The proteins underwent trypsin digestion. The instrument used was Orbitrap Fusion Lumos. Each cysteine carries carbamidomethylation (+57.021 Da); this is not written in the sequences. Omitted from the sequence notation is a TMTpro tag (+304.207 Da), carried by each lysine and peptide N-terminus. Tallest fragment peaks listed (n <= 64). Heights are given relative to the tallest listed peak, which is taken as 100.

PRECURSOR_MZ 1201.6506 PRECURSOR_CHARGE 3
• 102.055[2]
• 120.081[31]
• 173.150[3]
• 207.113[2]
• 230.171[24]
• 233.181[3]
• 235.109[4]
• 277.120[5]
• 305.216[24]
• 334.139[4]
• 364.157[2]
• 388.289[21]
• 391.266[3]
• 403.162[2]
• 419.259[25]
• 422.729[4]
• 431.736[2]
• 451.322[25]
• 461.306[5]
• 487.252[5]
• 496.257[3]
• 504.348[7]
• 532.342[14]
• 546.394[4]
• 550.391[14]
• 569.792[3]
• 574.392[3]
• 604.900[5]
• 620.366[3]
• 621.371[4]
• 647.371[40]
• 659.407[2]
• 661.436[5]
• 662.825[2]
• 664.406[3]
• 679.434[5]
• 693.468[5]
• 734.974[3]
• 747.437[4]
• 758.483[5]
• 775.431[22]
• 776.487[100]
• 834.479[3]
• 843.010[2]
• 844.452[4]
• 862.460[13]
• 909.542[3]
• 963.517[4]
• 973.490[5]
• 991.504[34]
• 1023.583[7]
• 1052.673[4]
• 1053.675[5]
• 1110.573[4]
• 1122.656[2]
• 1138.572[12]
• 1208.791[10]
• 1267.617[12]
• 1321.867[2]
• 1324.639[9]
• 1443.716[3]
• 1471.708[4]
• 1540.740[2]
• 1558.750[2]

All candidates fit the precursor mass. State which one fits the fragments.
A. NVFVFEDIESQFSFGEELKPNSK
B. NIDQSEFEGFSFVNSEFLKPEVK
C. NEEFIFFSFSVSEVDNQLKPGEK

B fits best.

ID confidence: almost certain, 99%
Identified fragments:
ion	m/z
immonium E	102.06
immonium F	120.08
int(FS-CO)	207.11
int(FS)	235.11
int(EF)	277.12
whole tag	305.22
int(FEG)	334.14
a1	391.27
b1	419.26
y1	451.32
a2	504.35
b2	532.34
int(LK)	546.39
y2	550.39
y5^2+	604.90
b3	647.37
int(KPE)	659.41
y6^2+	661.44
y3	679.43
int(FLK)	693.47
y7^2+	734.97
a4	747.44
y4-H2O	758.48
b4	775.43
y4	776.49
y9^2+	843.01
b5-H2O	844.45
b5	862.46
b6-H2O	973.49
b6	991.50
a7	1110.57
b7	1138.57
y5	1208.79
b8	1267.62
y6	1321.87
b9	1324.64
a10	1443.72
b10	1471.71
b11-H2O	1540.74
b11	1558.75